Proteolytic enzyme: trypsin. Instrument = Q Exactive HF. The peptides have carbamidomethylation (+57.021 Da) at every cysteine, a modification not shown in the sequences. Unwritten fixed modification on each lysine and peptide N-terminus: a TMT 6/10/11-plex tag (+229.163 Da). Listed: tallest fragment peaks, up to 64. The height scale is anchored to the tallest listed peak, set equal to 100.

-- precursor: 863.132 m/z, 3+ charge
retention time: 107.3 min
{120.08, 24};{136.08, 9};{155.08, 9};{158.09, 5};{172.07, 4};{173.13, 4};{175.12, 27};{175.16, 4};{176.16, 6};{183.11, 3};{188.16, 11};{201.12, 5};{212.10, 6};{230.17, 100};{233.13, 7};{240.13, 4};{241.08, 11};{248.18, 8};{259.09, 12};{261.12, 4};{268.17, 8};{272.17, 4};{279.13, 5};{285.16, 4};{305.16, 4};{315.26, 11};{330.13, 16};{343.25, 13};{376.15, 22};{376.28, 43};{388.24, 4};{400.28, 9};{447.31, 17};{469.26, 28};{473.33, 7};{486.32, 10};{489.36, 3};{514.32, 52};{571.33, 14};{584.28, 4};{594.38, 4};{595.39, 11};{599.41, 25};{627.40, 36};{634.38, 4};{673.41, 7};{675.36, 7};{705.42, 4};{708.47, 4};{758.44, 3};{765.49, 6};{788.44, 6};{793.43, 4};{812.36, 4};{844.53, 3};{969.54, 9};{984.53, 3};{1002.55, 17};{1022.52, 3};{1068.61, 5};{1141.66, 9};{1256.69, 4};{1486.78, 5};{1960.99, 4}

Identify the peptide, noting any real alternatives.
LGNLPYDVTEDSIKDFFR, probability 0.99

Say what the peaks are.
- 230.17: cleaved tag
- 514.32: b3
- 627.40: b4
- 469.26: y3
- 175.12: y1
- 599.41: a4
- 120.08: F immonium
- 376.15: internal PYD
- 1002.55: b7
- 571.33: y7++
- 343.25: b1
- 315.26: a1
- 486.32: a3
- 400.28: b2
- 1141.66: y7
- 136.08: Y immonium
- 673.41: internal DSIK
- 158.09: y1-NH3
- 1486.78: y10
- 1960.99: y14
- 584.28: y4
- 285.16: internal GNL
- 305.16: y2-NH3
- 793.43: y11++
- 1256.69: y8
- 984.53: b7-H2O

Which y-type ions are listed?
y1, y3, y4, y7, y8, y10, y11 and y14.

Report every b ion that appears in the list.
b1, b2, b3, b4 and b7.